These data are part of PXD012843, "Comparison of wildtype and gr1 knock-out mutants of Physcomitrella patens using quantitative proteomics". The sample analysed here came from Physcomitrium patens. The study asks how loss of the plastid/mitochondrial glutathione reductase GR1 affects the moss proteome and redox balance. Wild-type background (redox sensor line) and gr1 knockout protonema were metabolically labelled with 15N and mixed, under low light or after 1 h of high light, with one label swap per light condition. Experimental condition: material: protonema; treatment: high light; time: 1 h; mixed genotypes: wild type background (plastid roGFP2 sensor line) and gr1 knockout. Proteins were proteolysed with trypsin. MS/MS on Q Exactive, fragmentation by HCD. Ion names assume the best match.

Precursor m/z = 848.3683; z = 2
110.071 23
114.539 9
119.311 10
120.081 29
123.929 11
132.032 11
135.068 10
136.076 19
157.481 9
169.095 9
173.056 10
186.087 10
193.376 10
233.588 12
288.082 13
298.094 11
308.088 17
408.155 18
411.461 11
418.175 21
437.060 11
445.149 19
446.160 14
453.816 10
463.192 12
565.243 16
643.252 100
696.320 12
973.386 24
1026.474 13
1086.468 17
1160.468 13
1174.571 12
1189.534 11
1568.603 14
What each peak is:
mz,ion
643.252,y5
120.081,immonium F
973.386,y8
110.071,immonium H
136.076,immonium Y
445.149,y3
1086.468,y9
308.088,y2
463.192,b5
298.094,internal HC[Carbamidomethyl]
186.087,b3
Plausible peptides: {"AGGNYFIC[Carbamidomethyl]GIPTHC[Carbamidomethyl]E": "99%"}
Modified residues: carbamidomethylation on C8 and carbamidomethylation on C14; Elemental formula: C73H106N20O23S2; Theoretical neutral mass: 1694.7181 Da; Precursor mass error: +2.3 ppm; Share of listed intensity explained: 49%; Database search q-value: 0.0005; Species: Physcomitrium patens; Precursor neutral mass: 1694.722 Da